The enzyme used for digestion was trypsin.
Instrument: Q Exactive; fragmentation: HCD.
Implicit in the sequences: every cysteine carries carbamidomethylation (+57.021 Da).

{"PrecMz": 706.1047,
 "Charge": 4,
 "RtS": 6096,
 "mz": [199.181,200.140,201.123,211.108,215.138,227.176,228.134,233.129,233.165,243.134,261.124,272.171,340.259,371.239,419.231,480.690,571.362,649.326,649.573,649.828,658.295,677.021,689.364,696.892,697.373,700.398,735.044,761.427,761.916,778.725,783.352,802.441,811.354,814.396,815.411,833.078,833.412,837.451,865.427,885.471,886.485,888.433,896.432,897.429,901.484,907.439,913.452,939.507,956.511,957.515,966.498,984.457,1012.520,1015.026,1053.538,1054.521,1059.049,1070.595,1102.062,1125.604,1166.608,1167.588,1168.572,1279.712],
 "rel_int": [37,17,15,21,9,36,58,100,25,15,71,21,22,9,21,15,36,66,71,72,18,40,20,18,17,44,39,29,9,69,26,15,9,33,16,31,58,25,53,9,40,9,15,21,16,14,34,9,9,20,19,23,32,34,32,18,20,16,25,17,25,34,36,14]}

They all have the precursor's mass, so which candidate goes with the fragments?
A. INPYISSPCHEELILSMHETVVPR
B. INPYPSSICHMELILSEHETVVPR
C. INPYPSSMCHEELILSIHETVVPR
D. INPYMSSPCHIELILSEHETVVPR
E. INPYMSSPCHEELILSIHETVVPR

D, namely INPYMSSPCHIELILSEHETVVPR. Matched b and y ions per candidate: 11 for A, 17 for B, 13 for C, 22 for D and 17 for E.

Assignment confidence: near certain
Ion assignments:
233.129 → internal PY-CO
649.828 → y(22) 4+ 13C2
649.573 → y(22) 4+ 13C
261.124 → internal PY
778.725 → y(20) 3+
649.326 → y(22) 4+
833.412 → y(21) 3+ 13C
228.134 → b(2)
865.427 → y(22) 3+
700.398 → y(6)
886.485 → y(15) 2+
677.021 → y(17) 3+
735.044 → y(19) 3+
199.181 → internal LI-CO
227.176 → internal LI
571.362 → y(5)
1167.588 → y(20) 2+
1015.026 → y(17) 2+
1053.538 → y(9)
833.078 → y(21) 3+
761.427 → y(13) 2+
837.451 → y(7)
1166.608 → y(10)
1102.062 → y(19) 2+
984.457 → b(17)-NH3 2+
340.259 → internal LIL
211.108 → b(2)-NH3
272.171 → y(2)
419.231 → y(7) 2+
966.498 → y(8)
696.892 → y(12) 2+
200.140 → a(2)
243.134 → internal IE
201.123 → internal LS
1279.712 → y(11)
215.138 → internal IE-CO
371.239 → y(3)